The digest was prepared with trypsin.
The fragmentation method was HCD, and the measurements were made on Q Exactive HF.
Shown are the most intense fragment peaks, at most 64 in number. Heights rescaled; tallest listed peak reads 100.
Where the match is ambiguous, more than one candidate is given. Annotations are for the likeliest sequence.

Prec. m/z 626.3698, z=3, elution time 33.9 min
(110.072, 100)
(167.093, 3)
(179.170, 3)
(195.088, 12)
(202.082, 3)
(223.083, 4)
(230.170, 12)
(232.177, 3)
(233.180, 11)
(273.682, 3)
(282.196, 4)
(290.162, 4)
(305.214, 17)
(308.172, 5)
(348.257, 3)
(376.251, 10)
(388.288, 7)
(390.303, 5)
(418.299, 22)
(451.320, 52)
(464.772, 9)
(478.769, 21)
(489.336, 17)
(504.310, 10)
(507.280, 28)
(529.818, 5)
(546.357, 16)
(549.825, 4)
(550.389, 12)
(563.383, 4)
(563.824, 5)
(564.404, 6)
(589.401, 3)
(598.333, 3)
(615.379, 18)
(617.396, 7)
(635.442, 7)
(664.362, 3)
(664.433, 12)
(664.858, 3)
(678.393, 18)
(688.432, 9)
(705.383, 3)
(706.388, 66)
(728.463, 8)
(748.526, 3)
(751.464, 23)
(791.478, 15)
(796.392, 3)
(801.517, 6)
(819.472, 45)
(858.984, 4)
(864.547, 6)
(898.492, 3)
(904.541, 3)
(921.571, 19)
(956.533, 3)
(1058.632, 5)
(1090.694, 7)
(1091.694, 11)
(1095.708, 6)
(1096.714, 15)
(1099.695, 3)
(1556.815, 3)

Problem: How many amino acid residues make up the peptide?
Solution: A total of 12 residues.

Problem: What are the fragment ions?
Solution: y1 +K[+304.2071] 451.32, y2 +V 550.39, y3 +N 664.43, y4 +S 751.46, y5 +L 864.55, y6 +G 921.57, y7 +H 1058.63, y7++ 529.82, b1 +[+304.2071]-L 418.30, b2 +A 489.34, b3 +G 546.36, b4 +C[+57.0215] 706.39, b5 +I 819.47, b6 +H 956.53, b6++ 478.77, b7++ +G 507.28, b8++ +L 563.82, b10++ +SN 664.36, y6-NH3 904.54, b9-H2O++ 598.33, b11-NH3++ 705.38, a1 390.30, a4 678.39, a5 791.48, int. HG-CO 167.09, int. HG 195.09, int. SN 202.08, int. IHG 308.17, immonium H 110.07, whole tag 305.21, b10++ M+1 664.86

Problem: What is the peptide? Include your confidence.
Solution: [+304.2071]-LAGC[+57.0215]IHGLSNVK[+304.2071] (0.99)

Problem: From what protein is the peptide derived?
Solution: Isocitrate dehydrogenase [NADP], mitochondrial (IDH2, P48735), residues 415 to 426.

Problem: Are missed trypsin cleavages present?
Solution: None were missed.

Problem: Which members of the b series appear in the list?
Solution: b1, b2, b3, b4, b5, b6, b7, b8 and b10.

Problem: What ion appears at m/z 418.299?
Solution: Identity of m/z 418.299: b1 - the first residue (L), charge 1+.